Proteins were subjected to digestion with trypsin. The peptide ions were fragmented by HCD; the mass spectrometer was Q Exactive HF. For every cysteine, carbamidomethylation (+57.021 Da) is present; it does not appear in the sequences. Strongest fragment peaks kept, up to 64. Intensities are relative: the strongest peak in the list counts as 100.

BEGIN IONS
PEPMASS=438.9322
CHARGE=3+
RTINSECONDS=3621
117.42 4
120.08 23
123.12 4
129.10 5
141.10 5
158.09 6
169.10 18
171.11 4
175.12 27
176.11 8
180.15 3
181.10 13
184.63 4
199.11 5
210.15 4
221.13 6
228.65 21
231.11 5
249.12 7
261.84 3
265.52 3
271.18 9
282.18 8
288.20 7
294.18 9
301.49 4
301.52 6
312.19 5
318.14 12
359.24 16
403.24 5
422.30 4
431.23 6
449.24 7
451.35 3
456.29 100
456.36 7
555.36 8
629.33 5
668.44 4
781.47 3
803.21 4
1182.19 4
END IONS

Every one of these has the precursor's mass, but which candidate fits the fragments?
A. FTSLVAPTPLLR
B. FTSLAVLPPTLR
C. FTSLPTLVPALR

Answer: C

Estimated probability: 99%
Labelled peaks: 120.08: Imm-F | 141.10: int(PA-CO) | 158.09: y1-NH3 | 169.10: int(PA) | 171.11: int(PT-CO) | 175.12: y1 | 181.10: int(PT-H2O) | 199.11: int(PT) | 221.13: a2 | 228.65: y4++ | 231.11: b2-H2O | 249.12: b2 | 271.18: y2-NH3 | 282.18: int(PAL) | 288.20: y2 | 294.18: int(LPT-H2O) | 312.19: int(LPT) | 318.14: b3-H2O | 359.24: y3 | 431.23: b4-H2O | 449.24: b4 | 456.29: y4 | 555.36: y5 | 629.33: b6-H2O | 668.44: y6